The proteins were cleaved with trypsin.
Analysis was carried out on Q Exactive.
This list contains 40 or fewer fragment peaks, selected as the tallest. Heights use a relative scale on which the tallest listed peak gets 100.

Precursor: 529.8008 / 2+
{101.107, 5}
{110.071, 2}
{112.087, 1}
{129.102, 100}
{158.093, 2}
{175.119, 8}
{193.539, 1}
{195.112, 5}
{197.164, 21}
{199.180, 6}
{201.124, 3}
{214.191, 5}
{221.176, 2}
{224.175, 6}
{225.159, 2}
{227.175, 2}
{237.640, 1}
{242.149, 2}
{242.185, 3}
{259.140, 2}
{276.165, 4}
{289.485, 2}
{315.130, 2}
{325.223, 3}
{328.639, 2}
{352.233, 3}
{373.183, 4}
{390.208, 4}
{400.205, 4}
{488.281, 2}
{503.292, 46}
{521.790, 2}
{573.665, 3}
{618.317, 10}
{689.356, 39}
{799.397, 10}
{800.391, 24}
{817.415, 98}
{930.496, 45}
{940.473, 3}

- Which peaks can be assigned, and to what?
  [(101.107, "a1+"), (112.087, "imm R-NH3"), (158.093, "y1-NH3+"), (175.119, "y1+"), (214.191, "a2+"), (224.175, "b2-H2O+"), (225.159, "b2-NH3+"), (242.149, "internal-IQ"), (242.185, "b2+"), (259.140, "y2-NH3+"), (276.165, "y2+"), (315.130, "internal-QAD"), (352.233, "b3-H2O+"), (373.183, "y3-NH3+"), (390.208, "y3+"), (400.205, "y7-H2O++"), (503.292, "y4+"), (618.317, "y5+"), (689.356, "y6+"), (799.397, "y7-H2O+"), (800.391, "y7-NH3+"), (817.415, "y7+"), (930.496, "y8+")]

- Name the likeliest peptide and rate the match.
  1. KIQADLNTR - 99%

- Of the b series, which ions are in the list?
  b2.

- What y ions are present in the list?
  y1, y2, y3, y4, y5, y6, y7 and y8.

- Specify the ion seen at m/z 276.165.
  It is y2+ at m/z 276.165: the last 2 residues (TR), charge 1+.

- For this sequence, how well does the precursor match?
  The calculated m/z equals 529.8013; accordingly, the error equals -0.9 ppm.